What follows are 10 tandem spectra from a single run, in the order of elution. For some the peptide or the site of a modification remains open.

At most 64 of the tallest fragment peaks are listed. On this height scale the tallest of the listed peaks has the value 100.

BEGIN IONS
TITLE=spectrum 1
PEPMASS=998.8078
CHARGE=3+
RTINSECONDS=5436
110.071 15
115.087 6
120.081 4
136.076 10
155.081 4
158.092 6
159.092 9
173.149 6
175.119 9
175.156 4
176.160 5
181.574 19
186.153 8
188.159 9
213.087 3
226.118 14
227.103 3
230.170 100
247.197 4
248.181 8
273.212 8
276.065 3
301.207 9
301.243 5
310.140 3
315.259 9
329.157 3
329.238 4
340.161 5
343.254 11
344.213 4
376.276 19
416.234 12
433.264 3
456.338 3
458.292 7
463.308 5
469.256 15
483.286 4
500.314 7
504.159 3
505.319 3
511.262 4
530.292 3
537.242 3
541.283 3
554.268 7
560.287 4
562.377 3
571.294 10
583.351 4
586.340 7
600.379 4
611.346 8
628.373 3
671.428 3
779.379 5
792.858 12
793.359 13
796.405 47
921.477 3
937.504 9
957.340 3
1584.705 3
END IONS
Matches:
1) [TMT6plex]-NRQPPDSGPMC[Carbamidomethyl]DLLWSDPQPQNGR (90%)
Chemical formula: C123[13C]4H197N38[15N]O41S2
Explained intensity: 53%
Annotated peaks: cleaved tag at 230.170, y7 at 796.405, b6²⁺ at 469.256, b12²⁺ isotope at 793.359, b12²⁺ at 792.858, y5 at 571.294, y1 at 175.119, imm(W) at 159.092, b6 at 937.504, b3-NH3 at 611.346, b2 at 500.314, y5-NH3 at 554.268, y1-NH3 at 158.092, y7-NH3 at 779.379, int. PQN at 340.161, b1 at 344.213, b2-NH3 at 483.286, a3 at 600.379, int. PMC[Carbamidomethyl]D at 504.159, y3-NH3 at 329.157, b3 at 628.373, b12 at 1584.705, int. PPD at 310.140, b8²⁺ at 541.283

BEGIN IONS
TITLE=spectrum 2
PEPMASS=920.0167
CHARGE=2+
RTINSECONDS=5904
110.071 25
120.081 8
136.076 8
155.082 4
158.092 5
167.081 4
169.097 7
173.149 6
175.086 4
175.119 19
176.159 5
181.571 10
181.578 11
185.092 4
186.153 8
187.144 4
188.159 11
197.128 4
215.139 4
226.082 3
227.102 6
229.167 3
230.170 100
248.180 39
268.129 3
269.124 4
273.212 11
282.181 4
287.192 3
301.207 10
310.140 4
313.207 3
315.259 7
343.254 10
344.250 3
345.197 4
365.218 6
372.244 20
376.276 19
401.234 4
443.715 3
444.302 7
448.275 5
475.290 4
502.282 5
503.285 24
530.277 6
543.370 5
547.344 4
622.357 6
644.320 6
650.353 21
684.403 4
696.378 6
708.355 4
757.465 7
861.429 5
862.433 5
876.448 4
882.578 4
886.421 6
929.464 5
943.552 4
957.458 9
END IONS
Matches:
1) [TMT6plex]-GNENANGAPAITLLVR (90%)
Chemical formula: C76[13C]4H136N23[15N]O25
Explained intensity: 30%
Annotated peaks: cleaved tag at 230.170, y1 at 175.119, b8 at 957.458, b7 at 886.421, b3 at 530.277, b4 at 644.320, y1-NH3 at 158.092, a3 at 502.282, a8 at 929.464, b2 at 401.234, y8 at 882.578, b1 at 287.192

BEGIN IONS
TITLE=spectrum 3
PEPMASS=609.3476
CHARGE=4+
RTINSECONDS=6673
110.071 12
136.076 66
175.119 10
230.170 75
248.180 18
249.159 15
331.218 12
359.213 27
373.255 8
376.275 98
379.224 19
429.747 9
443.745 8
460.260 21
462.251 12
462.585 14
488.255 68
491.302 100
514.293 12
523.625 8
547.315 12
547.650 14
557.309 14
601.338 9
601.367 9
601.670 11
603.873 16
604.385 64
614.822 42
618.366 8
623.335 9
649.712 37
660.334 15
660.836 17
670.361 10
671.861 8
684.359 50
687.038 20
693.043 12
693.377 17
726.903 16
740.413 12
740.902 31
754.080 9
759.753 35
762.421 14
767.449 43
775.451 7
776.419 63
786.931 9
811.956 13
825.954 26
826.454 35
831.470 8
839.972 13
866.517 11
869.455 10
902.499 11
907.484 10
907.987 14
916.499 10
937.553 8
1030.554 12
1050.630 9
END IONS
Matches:
1) [TMT6plex]-EELRELNDRLAVYIDK[TMT6plex] (99%)
Chemical formula: C102[13C]8H182N26[15N]2O33
Explained intensity: 73%
Annotated peaks: y2 at 491.302, y1 at 376.275, cleaved tag at 230.170, b2 at 488.255, imm(Y) at 136.076, y3 at 604.385, b11-NH3²⁺ at 776.419, b9-NH3²⁺ at 684.359, y4 at 767.449, b8²⁺ at 614.822, y14³⁺ at 649.712, b12-NH3²⁺ isotope at 826.454, b10-NH3²⁺ at 740.902, b1 at 359.213, b12-NH3²⁺ at 825.954, a2 at 460.260, b15³⁺ at 687.038, b4²⁺ at 379.224, y8²⁺ at 603.873, b7²⁺ at 557.309, b9³⁺ isotope at 462.585, b13-NH3²⁺ isotope at 907.987, a1 at 331.218, b4-NH3 at 740.413, b9³⁺ at 462.251, y5 at 866.517, b13-NH3²⁺ at 907.484, b5-NH3 at 869.455, y7 at 1050.630, b3 at 601.338, b5²⁺ at 443.745, b11³⁺ at 523.625, y6 at 937.553

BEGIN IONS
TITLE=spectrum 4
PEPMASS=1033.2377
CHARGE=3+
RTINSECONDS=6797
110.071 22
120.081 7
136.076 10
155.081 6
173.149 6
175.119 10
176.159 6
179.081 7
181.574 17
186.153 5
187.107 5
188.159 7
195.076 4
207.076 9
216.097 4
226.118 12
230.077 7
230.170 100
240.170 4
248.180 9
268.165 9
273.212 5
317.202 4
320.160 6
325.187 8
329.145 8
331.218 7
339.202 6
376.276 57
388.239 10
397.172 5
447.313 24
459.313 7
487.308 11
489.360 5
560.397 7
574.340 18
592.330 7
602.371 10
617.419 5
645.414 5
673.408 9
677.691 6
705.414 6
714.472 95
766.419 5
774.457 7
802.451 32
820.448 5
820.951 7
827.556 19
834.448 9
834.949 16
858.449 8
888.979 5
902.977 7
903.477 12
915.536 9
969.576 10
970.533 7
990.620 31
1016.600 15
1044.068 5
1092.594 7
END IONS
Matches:
1) [TMT6plex]-TGVSVEIPPSDSISETVILRGEPEK[TMT6plex] (90%)
Chemical formula: C130[13C]8H231N31[15N]2O46
Explained intensity: 35%
Annotated peaks: cleaved tag at 230.170, y1 at 376.276, b6 at 802.451, b4 at 574.340, b3 at 487.308, b2 at 388.239, y3 at 602.371, b5 at 673.408, b7 at 915.536, a3 at 459.313, a6 at 774.457, b1 at 331.218, a5 at 645.414, int. PPSD at 397.172

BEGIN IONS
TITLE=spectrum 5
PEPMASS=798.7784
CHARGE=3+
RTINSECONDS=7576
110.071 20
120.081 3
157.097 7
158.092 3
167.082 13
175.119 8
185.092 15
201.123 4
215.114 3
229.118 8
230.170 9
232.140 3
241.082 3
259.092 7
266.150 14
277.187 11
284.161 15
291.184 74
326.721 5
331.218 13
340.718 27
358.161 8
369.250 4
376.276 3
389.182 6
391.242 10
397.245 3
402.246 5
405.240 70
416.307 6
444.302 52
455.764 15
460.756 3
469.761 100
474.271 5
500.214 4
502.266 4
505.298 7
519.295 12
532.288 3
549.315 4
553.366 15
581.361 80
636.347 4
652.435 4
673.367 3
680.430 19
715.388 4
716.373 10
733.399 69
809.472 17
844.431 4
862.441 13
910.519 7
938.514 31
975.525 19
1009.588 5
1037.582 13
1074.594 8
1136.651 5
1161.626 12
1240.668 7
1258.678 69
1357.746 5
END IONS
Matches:
1) [TMT6plex]-TLHVEEVVPSVIEPSFGLGR (99%)
Chemical formula: C106[13C]4H177N26[15N]O32
Explained intensity: 93%
Annotated peaks: b6²⁺ at 469.761, b3 at 581.361, b3²⁺ at 291.184, b5²⁺ at 405.240, y12 at 1258.678, y7 at 733.399, b2 at 444.302, b6 at 938.514, b4²⁺ at 340.718, imm(H) at 110.071, y9 at 975.525, b4 at 680.430, b5 at 809.472, int. PS at 185.092, a3 at 553.366, int. VPS at 284.161, int. VPS-H2O at 266.150, b7 at 1037.582, y8 at 862.441, int. PS-H2O at 167.082, b1 at 331.218, b7²⁺ at 519.295, y11 at 1161.626, y7-NH3 at 716.373, cleaved tag at 230.170, int. VEE at 358.161, int. VE at 229.118, y10 at 1074.594, y1 at 175.119, int. EE at 259.092, y12-H2O at 1240.668, a6 at 910.519, int. PS-CO at 157.097, a2 at 416.307, int. PSFG at 389.182, y4 at 402.246, a7 at 1009.588, b8 at 1136.651, y13 at 1357.746, y5 at 549.315, y8-H2O at 844.431, a4 at 652.435, y6 at 636.347, y7-H2O at 715.388, int. VE-CO at 201.123, int. PSFGL at 502.266, b6-H2O²⁺ at 460.756, int. PSVI at 397.245, imm(F) at 120.081, int. EE-H2O at 241.082, y2 at 232.140, y2-NH3 at 215.114, y5-NH3 at 532.288, y1-NH3 at 158.092

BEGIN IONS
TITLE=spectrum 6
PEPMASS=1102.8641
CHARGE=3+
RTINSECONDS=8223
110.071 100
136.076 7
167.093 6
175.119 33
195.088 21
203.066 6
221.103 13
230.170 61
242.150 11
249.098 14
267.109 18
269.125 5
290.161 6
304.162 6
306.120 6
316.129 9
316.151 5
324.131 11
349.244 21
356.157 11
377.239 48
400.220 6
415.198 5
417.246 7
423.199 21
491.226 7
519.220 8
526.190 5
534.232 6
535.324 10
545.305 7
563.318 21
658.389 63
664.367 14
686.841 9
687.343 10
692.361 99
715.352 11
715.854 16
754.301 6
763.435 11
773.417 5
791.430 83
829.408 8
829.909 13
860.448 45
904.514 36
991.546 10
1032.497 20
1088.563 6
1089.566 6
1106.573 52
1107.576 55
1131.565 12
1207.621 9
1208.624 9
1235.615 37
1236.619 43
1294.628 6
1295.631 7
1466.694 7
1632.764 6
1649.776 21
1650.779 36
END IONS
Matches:
1) [TMT6plex]-FWEVISDEHGIDPSGNYVGDSDLQLER (99%)
Chemical formula: C143[13C]4H217N36[15N]O50
Explained intensity: 96%
Annotated peaks: imm(H) at 110.071, b3 at 692.361, b4 at 791.430, y5 at 658.389, cleaved tag at 230.170, b7 isotope at 1107.576, b7 at 1106.573, b1 at 377.239, y7 at 860.448, b8 isotope at 1236.619, b8 at 1235.615, b5 at 904.514, y15 isotope at 1650.779, y1 at 175.119, b2 at 563.318, a1 at 349.244, y15 at 1649.776, int. HGID at 423.199, int. HG at 195.088, y9 at 1032.497, int. EH at 267.109, b10²⁺ isotope at 715.854, a3 at 664.367, int. EH-H2O at 249.098, b12²⁺ isotope at 829.909, y10 at 1131.565, int. PSGN at 356.157, a4 at 763.435, int. EHG at 324.131, int. LQ at 242.150, b10²⁺ at 715.352, b9²⁺ isotope at 687.343, b6 at 991.546, a2 at 535.324, a8 isotope at 1208.624, a8 at 1207.621, int. WE at 316.129, b9²⁺ at 686.841, int. PSGNY at 519.220, b12²⁺ at 829.408, y11 isotope at 1295.631, y4 at 545.305, y3 at 417.246, imm(Y) at 136.076, y3-NH3 at 400.220, b7-H2O isotope at 1089.566, y11 at 1294.628, y15-NH3 at 1632.764, int. HG-CO at 167.093, y2 at 304.162, int. EHG-H2O at 306.120, b7-H2O at 1088.563, int. SD at 203.066, int. ISD at 316.151, y6 at 773.417, int. WEV at 415.198

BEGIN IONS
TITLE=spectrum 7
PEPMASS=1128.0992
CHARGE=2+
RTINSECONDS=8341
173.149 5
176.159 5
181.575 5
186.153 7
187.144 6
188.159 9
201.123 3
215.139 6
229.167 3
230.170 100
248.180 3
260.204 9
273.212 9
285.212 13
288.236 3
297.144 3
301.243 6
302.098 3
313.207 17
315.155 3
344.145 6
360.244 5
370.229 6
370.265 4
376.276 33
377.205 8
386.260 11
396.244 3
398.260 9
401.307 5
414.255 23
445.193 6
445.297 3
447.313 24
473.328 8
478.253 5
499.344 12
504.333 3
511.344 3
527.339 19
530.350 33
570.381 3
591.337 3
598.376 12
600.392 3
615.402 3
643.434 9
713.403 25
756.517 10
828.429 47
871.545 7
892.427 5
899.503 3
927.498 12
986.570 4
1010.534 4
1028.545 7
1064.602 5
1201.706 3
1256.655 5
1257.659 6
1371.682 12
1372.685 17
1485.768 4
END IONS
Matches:
1) [TMT6plex]-M[Oxidation]TLADDVTLDDLIM[Oxidation]AK[TMT6plex] (90%)
Chemical formula: C91[13C]8H169N19[15N]2O33S2
Explained intensity: 65%
Annotated peaks: cleaved tag at 230.170, b6-CH4SO at 828.429, y1 at 376.276, y3-CH4SO at 530.350, b5-CH4SO at 713.403, y2 at 447.313, b2-CH4SO at 414.255, b3-CH4SO at 527.339, b11-CH4SO isotope at 1372.685, b11-CH4SO at 1371.682, b7-CH4SO at 927.498, b4-CH4SO at 598.376, y5-CH4SO at 756.517, y4-CH4SO at 643.434, b1 at 377.205, y6-CH4SO at 871.545, b8-CH4SO at 1028.545, b10-CH4SO isotope at 1257.659, b2 at 478.253, b10-CH4SO at 1256.655, b6 at 892.427, y7-CH4SO at 986.570, b3 at 591.337

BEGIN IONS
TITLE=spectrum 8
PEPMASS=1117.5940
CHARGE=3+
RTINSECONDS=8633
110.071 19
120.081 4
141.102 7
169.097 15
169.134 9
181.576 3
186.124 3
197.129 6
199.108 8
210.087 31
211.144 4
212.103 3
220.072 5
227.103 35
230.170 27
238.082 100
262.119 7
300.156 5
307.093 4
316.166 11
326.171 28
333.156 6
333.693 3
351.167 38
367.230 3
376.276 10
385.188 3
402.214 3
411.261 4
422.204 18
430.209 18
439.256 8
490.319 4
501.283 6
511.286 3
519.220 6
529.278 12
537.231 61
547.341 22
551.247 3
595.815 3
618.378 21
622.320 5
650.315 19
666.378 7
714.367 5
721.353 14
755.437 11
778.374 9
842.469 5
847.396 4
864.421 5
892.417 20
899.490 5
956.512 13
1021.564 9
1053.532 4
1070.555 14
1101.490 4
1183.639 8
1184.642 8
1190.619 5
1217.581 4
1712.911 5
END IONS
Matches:
1) [TMT6plex]-ASYYVVSGNDPANGEPSRAVLDALLEGK[TMT6plex] (60%)
2) [TMT6plex]-DTPTSAGPNSFNK[TMT6plex]GK[TMT6plex]HGFSDNQK[TMT6plex] (5%)
Annotated peaks for the leading candidate: cleaved tag at 230.170, y1 at 376.276, b4 at 714.367

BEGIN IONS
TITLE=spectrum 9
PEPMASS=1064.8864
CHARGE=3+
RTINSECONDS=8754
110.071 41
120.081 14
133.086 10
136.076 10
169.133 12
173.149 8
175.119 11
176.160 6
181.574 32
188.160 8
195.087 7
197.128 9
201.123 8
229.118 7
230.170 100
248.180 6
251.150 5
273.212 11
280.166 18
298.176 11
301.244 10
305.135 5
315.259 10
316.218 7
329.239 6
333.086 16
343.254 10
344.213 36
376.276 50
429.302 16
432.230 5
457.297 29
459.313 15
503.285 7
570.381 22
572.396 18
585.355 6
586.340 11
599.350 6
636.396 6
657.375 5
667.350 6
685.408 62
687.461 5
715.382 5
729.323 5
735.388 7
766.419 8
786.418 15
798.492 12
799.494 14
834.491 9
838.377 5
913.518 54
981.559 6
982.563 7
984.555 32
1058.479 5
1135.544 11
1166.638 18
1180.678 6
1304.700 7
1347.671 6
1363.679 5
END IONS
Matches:
1) [TMT6plex]-NLLDIDAPVTVC[Carbamidomethyl]GDIHGQFFDLM[Oxidation]K[TMT6plex] (90%)
Chemical formula: C137[13C]8H228N32[15N]2O42S2
Explained intensity: 69%
Annotated peaks: cleaved tag at 230.170, b4 at 685.408, b6 at 913.518, y1 at 376.276, imm(H) at 110.071, b1 at 344.213, b7 at 984.555, b2 at 457.297, b3 at 570.381, y3-CH4SO at 572.396, int. PVT-H2O at 280.166, y8-CH4SO at 1166.638, a2 at 429.302, int. C[Carbamidomethyl]GD at 333.086, y2-CH4SO at 459.313, imm(F) at 120.081, int. PV-CO at 169.133, b5 at 798.492, int. PVT at 298.176, y5-CH4SO at 834.491, int. PV at 197.128, int. VT at 201.123, int. HG at 195.087, a1 at 316.218, y6-CH4SO isotope at 982.563, int. LD at 229.118, b9 at 1180.678, y6-CH4SO at 981.559, y3 at 636.396, int. IH at 251.150

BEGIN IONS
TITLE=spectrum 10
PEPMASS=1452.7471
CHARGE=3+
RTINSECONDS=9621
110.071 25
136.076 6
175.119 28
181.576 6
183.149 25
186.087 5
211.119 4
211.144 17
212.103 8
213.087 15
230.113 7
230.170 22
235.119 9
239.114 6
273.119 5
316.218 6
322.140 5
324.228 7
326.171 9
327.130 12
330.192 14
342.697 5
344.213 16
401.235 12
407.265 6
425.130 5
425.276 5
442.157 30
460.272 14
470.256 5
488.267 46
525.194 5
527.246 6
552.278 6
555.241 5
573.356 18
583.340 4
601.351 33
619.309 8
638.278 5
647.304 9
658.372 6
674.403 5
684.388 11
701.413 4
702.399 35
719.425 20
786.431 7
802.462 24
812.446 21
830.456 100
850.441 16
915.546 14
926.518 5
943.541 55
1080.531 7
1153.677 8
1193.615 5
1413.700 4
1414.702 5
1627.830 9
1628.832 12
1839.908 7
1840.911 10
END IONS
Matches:
1) [TMT6plex]-NGSITQIPILTM[Oxidation]PNDDITHPIPDLTGYITEGQIYVDR (90%)
Chemical formula: C190[13C]4H308N47[15N]O63S
Explained intensity: 89%
Annotated peaks: b6 at 830.456, b7 at 943.541, b3 at 488.267, b5 at 702.399, b4 at 601.351, int. PNDD at 442.157, y1 at 175.119, int. IP-CO at 183.149, imm(H) at 110.071, a6 at 802.462, cleaved tag at 230.170, b6-H2O at 812.446, a4 at 573.356, int. IP at 211.144, y7 at 850.441, b1 at 344.213, int. PD at 213.087, a3 at 460.272, a7 at 915.546, y14 isotope at 1628.832, int. PND at 327.130, b2 at 401.235, b5-H2O at 684.388, y16 isotope at 1840.911, y14 at 1627.830, int. HP at 235.119, int. IPD at 326.171, int. PDLTGY at 647.304, b9 at 1153.677, int. PN at 212.103, int. TQ at 230.113, y16 at 1839.908, int. IPI at 324.228, y9 at 1080.531, int. TH at 239.114, y4 at 552.278, imm(Y) at 136.076, a1 at 316.218, int. GQ at 186.087, b3-H2O at 470.256, y12 isotope at 1414.702, a5 at 674.403, y2-NH3 at 273.119, int. PNDDI at 555.241, y10 at 1193.615, int. PILT at 425.276, b7-NH3 at 926.518, int. TGY at 322.140, y12 at 1413.700, b4-H2O at 583.340, int. TH-CO at 211.119

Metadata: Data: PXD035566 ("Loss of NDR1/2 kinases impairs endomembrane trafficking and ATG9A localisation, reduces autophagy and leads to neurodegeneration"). The material is from Mus musculus. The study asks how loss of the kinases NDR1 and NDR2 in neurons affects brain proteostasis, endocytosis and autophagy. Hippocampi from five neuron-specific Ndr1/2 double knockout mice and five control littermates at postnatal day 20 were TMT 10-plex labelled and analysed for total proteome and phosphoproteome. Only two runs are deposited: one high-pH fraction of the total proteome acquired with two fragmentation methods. Sample details: strain: C57BL/6J background; material: hippocampus; time: postnatal day 20; extract: total proteome (phospho-enrichment flow-through), high-pH reversed-phase fraction; tmt mix: 5 control and 5 Ndr1/2 double knockout hippocampi; fraction: high-pH fraction 4. Protein digestion was performed with trypsin. Fragmentation by HCD; spectra measured on Orbitrap Eclipse.